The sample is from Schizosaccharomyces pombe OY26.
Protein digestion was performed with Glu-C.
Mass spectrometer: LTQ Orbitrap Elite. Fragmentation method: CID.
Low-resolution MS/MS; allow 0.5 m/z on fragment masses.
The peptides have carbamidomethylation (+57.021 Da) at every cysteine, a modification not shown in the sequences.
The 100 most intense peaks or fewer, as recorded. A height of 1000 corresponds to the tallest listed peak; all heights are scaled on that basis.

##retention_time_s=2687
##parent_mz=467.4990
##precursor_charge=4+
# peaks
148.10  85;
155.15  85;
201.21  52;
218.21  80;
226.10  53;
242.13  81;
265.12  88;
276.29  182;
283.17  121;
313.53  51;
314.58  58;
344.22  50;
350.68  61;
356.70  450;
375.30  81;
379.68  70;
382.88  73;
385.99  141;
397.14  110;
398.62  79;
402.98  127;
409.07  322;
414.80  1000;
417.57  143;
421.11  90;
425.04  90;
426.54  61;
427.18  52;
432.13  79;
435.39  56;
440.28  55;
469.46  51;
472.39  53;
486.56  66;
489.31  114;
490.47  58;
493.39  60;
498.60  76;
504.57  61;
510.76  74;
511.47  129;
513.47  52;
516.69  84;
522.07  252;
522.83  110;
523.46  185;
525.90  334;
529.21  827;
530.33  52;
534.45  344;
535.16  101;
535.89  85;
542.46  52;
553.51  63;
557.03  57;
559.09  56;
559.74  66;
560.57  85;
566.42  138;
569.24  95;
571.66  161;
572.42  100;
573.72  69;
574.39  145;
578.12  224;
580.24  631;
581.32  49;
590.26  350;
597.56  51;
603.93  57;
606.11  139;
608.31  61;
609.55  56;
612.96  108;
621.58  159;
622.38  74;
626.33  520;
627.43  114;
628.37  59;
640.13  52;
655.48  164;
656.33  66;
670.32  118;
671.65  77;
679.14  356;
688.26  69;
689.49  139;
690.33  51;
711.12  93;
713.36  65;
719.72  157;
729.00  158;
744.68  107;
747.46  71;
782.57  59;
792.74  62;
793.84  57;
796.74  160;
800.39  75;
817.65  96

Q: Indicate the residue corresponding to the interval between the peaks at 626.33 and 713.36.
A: The peaks are 87.03 apart, matching serine (S) with residue mass 87.03.

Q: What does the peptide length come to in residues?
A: A total of 17 residues.

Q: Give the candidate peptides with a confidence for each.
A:
1. GPKPMDSSHIKVTNVKE	99%

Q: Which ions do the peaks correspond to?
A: 148.10 = y(1), 155.15 = b(2), 276.29 = y(2), 283.17 = b(3), 356.70 = y(9)^3, 375.30 = y(3), 414.80 = y(11)^3, 489.31 = y(4), 511.47 = b(5), 525.90 = b(10)^2, 529.21 = y(14)^3, 534.45 = y(9)^2, 578.12 = y(10)^2, 590.26 = y(5), 621.58 = y(11)^2, 626.33 = b(6), 627.43 = b(6) M+1, 679.14 = y(12)^2, 689.49 = y(6), 690.33 = y(6) M+1, 713.36 = b(7), 744.68 = y(13)^2, 796.74 = b(15)^2, 800.39 = b(8), 817.65 = y(7)

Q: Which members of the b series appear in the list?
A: b2, b3, b5, b6, b7, b8, b10 and b15.